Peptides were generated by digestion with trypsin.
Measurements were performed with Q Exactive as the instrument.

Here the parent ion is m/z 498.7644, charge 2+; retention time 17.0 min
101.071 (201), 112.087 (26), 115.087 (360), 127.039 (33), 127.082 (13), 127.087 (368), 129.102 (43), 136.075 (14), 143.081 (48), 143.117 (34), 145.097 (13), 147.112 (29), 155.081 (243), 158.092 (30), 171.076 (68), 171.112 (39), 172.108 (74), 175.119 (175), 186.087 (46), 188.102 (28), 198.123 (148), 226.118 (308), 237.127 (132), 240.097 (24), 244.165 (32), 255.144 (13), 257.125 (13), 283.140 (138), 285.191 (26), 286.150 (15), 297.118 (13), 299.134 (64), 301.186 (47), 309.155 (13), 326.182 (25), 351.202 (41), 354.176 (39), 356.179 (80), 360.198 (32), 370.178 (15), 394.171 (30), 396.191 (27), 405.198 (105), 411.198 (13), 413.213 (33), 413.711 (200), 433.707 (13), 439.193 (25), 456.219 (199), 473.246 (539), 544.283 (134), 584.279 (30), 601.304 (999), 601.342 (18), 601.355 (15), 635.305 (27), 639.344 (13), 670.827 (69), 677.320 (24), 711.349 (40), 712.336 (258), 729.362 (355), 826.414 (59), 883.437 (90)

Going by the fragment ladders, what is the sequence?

The neutral mass calculated from the precursor m/z 498.7644 and charge 2+ is 995.514 Da.

y ladder, starting at 19.018 for water plus a proton, read from the C-terminus:
y1 175.119: +156.101 = R
y3 360.198: +185.079 = a gap consistent with A + N, or G + Q
y4 473.246: +113.048 = P(+15.99)
y5 544.283: +71.037 = A
y6 601.304: +57.021 = G
y7 729.362: +128.058 = Q
y8 826.414: +97.052 = P
y9 883.437: +57.023 = G
Between the last y ion and the whole peptide (MH+): 113.08 = L/I

The steps fix LGPQGAP[+15.9949][185.079 Da]R, where a mass stands for residues that they leave open. Read L as L or I.

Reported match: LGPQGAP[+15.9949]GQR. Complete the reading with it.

GQ accounts for the 185.079 gap (calc. 185.080).
Its calculated mass is 995.515 Da, and the precursor gives 995.514.

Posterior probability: 90%
Annotated peaks: 175.119 [y1 +R], 360.198 [y3 +GQ], 473.246 [y4 +P[+15.9949]], 544.283 [y5 +A], 601.304 [y6 +G], 729.362 [y7 +Q], 826.414 [y8 +P], 413.711 [y8^2], 883.437 [y9 +G], 171.112 [b2 +LG], 158.092 [y1-NH3], 286.150 [y2-NH3], 456.219 [y4-NH3], 584.279 [y6-NH3], 712.336 [y7-NH3], 405.198 [y8-NH3^2], 433.707 [y9-NH3^2], 677.320 [b8-NH3], 143.117 [a2], 127.087 [internal GP-CO], 143.081 [internal P[+15.9949]G-CO], 155.081 [internal GP], 171.076 [internal P[+15.9949]G], 186.087 [internal QG], 198.123 [internal PQ-CO], 226.118 [internal PQ], 257.125 [internal QGA], 283.140 [internal GPQ], 299.134 [internal P[+15.9949]GQ], 354.176 [internal PQGA], 101.071 [immonium Q], 112.087 [immonium R-NH3]